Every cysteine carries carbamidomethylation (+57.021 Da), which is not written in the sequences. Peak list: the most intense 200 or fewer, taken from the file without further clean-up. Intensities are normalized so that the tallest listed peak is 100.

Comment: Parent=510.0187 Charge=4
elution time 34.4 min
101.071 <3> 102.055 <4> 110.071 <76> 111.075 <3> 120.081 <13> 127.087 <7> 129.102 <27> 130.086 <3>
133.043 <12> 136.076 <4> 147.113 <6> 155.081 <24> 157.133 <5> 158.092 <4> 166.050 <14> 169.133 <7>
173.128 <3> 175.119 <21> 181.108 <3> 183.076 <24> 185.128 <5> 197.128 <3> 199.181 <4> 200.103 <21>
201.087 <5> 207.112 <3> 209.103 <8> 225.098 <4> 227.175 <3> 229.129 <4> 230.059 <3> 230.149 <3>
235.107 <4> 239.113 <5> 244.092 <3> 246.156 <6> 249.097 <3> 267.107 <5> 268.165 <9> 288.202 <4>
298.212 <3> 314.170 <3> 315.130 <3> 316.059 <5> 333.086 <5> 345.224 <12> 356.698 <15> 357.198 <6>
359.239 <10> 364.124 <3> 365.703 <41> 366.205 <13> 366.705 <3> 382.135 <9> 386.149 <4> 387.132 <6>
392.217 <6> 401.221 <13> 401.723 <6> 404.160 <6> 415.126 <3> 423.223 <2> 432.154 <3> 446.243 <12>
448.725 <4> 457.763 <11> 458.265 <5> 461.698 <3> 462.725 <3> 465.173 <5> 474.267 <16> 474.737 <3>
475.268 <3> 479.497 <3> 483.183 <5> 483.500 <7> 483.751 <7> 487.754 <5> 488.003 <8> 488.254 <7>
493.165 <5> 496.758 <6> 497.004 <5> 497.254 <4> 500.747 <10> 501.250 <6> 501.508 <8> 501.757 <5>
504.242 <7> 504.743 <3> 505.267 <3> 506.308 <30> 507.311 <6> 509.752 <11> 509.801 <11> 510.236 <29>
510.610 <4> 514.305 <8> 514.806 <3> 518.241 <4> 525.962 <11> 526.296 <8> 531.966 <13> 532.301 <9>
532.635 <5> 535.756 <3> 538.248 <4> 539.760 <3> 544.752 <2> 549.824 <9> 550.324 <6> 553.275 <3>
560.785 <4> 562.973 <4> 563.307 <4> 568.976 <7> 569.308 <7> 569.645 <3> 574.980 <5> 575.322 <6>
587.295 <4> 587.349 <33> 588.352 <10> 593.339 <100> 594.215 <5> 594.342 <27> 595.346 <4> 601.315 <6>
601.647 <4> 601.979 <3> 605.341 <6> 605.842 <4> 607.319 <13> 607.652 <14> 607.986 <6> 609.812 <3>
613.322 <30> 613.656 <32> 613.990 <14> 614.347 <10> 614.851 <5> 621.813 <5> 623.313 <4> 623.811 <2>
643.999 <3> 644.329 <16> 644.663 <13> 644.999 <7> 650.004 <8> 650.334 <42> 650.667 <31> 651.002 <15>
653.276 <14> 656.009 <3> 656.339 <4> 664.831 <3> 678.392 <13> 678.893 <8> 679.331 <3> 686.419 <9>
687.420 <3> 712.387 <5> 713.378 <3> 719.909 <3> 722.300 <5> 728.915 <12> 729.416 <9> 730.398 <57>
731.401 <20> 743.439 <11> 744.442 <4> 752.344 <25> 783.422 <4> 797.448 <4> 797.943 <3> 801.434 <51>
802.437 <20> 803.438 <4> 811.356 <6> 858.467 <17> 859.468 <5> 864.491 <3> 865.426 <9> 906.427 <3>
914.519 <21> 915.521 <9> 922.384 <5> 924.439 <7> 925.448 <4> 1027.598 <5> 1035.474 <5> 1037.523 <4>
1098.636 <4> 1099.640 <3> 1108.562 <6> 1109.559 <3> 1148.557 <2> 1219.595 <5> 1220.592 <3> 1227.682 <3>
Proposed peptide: AQDEHTKEALLAHSFLAR, probability 0.99
Mods: none
Molecular formula: C89H141N27O28
Precursor error: +0.9 ppm
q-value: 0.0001
Source protein: Transmembrane protein 143 (TMEM143, Q96AN5)
Residues whose order the peaks leave open: none
Peak assignments:
m/z 175.119: y1
m/z 246.156: y2
m/z 359.239: y3
m/z 506.308: y4
m/z 593.339: y5
m/z 730.398: y6
m/z 365.703: y6²⁺
m/z 801.434: y7
m/z 401.221: y7²⁺
m/z 914.519: y8
m/z 457.763: y8²⁺
m/z 1027.598: y9
m/z 514.305: y9²⁺
m/z 1098.636: y10
m/z 549.824: y10²⁺
m/z 1227.682: y11
m/z 614.347: y11²⁺
m/z 678.392: y12²⁺
m/z 728.915: y13²⁺
m/z 797.448: y14²⁺
m/z 531.966: y14³⁺
m/z 574.980: y15³⁺
m/z 613.322: y16³⁺
m/z 656.009: y17³⁺
m/z 200.103: b2
m/z 315.130: b3
m/z 158.092: y1-NH3
m/z 229.129: y2-NH3
m/z 712.387: y6-H2O
m/z 713.378: y6-NH3
m/z 356.698: y6-H2O²⁺
m/z 783.422: y7-H2O
m/z 392.217: y7-H2O²⁺
m/z 605.341: y11-H2O²⁺
m/z 719.909: y13-H2O²⁺
m/z 183.076: b2-NH3
m/z 922.384: b8-NH3
m/z 461.698: b8-NH3²⁺
m/z 1219.595: b11-NH3
m/z 609.812: b11-H2O²⁺
m/z 157.133: int AL-CO
m/z 181.108: int AH-CO
m/z 185.128: int AL
m/z 199.181: int LL-CO
m/z 201.087: int EA
m/z 207.112: int SF-CO
m/z 209.103: int AH
m/z 225.098: int HS
m/z 227.175: int LL
m/z 230.149: int TK
m/z 235.107: int SF
m/z 239.113: int HT
m/z 244.092: int QD
m/z 249.097: int EH-H2O
m/z 267.107: int EH
m/z 298.212: int ALL
m/z 314.170: int EAL
m/z 364.124: int DEH-H2O
m/z 382.135: int DEH
m/z 483.183: int DEHT
m/z 101.071: Imm-Q
m/z 102.055: Imm-E
m/z 110.071: Imm-H
m/z 120.081: Imm-F
m/z 111.075: Imm-H+i
m/z 357.198: y6-H2O²⁺+i
m/z 366.205: y6²⁺+i
m/z 366.705: y6²⁺+2i
m/z 401.723: y7²⁺+i
m/z 458.265: y8²⁺+i
m/z 507.311: y4+i
m/z 514.806: y9²⁺+i
m/z 532.301: y14³⁺+i
m/z 532.635: y14³⁺+2i
m/z 550.324: y10²⁺+i
m/z 594.342: y5+i
m/z 595.346: y5+2i
m/z 605.842: y11-H2O²⁺+i
m/z 613.656: y16³⁺+i
m/z 613.990: y16³⁺+2i
m/z 614.851: y11²⁺+i
m/z 656.339: y17³⁺+i
m/z 678.893: y12²⁺+i
m/z 729.416: y13²⁺+i
m/z 731.401: y6+i
m/z 797.943: y14²⁺+i
m/z 802.437: y7+i
m/z 803.438: y7+2i
m/z 915.521: y8+i
m/z 1099.640: y10+i
m/z 1220.592: b11-NH3+i

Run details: organism=Homo sapiens. Sample details: material: right atrium biopsy; clinical group: mitral valve regurgitation; fraction: 9. The sample was digested using trypsin. Instrument used: Q Exactive. Fragmentation used: HCD.